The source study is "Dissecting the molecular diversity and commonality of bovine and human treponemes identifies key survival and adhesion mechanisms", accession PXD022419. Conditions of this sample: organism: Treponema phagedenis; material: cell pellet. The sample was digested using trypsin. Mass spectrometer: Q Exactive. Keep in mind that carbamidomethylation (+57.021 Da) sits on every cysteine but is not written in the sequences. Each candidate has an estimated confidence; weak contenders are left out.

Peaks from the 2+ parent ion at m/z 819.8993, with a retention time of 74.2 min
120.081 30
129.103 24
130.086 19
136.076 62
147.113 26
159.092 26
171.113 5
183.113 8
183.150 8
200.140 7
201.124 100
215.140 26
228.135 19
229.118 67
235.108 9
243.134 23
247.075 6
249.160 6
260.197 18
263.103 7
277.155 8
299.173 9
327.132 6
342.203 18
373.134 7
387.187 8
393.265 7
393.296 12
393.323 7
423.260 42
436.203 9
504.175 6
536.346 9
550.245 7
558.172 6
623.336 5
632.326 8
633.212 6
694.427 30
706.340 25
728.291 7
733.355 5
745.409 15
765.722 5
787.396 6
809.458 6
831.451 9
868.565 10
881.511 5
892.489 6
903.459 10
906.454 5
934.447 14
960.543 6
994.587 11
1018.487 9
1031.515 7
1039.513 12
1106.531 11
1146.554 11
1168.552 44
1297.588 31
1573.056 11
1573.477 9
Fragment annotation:
mz,ion
147.113,y1 +K
260.197,y2 +L
423.260,y3 +Y
536.346,y4 +I
809.458,y6 +SW
1039.513,y8 +DD
1168.552,y9 +E
1297.588,y10 +E
229.118,b2 +DL
342.203,b3 +L
129.103,y1-H2O
130.086,y1-NH3
201.124,a2
215.140,LE-CO internal
243.134,LE internal
249.160,IY-CO internal
277.155,IY internal
504.175,DDSW internal
136.076,immonium Y
159.092,immonium W
What it could be:
  DLLEEDDSWIYLK, confident, 99%
Modified residues: none | Elemental formula: C75H111N15O26 | Precursor mass error: +1.0 ppm | Explained intensity: 57% | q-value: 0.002 | Stretches of unproven order: D1-L2, S8-W9